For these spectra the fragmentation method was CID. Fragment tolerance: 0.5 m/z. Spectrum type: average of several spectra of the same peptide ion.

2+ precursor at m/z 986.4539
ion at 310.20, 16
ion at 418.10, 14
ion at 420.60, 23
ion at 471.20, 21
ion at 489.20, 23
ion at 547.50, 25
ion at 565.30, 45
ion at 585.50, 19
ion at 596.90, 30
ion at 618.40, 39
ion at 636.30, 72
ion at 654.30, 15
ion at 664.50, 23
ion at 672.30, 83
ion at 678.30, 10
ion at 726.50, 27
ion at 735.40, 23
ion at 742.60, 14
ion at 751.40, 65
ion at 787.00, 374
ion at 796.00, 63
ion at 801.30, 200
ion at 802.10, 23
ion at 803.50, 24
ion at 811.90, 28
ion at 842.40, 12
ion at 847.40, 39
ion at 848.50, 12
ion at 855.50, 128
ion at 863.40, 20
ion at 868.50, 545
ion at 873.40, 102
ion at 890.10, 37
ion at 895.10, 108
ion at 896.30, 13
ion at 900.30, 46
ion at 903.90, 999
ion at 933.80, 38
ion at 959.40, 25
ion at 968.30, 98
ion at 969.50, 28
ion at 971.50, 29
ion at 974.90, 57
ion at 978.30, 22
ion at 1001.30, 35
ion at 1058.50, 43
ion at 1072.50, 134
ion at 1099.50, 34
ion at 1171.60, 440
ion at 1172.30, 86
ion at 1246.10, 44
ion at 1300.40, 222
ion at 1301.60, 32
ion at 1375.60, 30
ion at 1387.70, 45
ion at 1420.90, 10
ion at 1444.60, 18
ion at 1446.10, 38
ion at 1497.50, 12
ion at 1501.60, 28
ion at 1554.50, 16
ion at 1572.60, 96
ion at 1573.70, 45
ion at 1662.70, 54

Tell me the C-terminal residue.
Phenylalanine, written F.

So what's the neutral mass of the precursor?
Mass (neutral) 1970.893 Da, computed as (m/z − 1.00728) × 2.

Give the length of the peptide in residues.
It has 19 residues.

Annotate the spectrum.
| m/z | ion |
|---|---|
| 471.20 | y4 |
| 672.30 | y7 +SGG |
| 801.30 | y8 +E |
| 900.30 | y9 +V |
| 971.50 | y10 +A |
| 1099.50 | y11 +Q |
| 1375.60 | y13 +EM(ox) |
| 1662.70 | y16 +SEA |
| 310.20 | b3 +LPV |
| 726.50 | b7 |
| 873.40 | b8 +M(ox) |
| 1072.50 | b10 +QA |
| 1171.60 | b11 +V |
| 1387.70 | b13 +ES |
| 1444.60 | b14 +G |
| 1501.60 | b15 +G |
| 1572.60 | b16 +A |
| 654.30 | y7-H2O |
| 855.50 | b8-H2O |
| 1573.70 | b16 isotope |

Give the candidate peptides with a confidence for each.
1. LPVSEAEM(ox)QAVESGGAYAF: 99%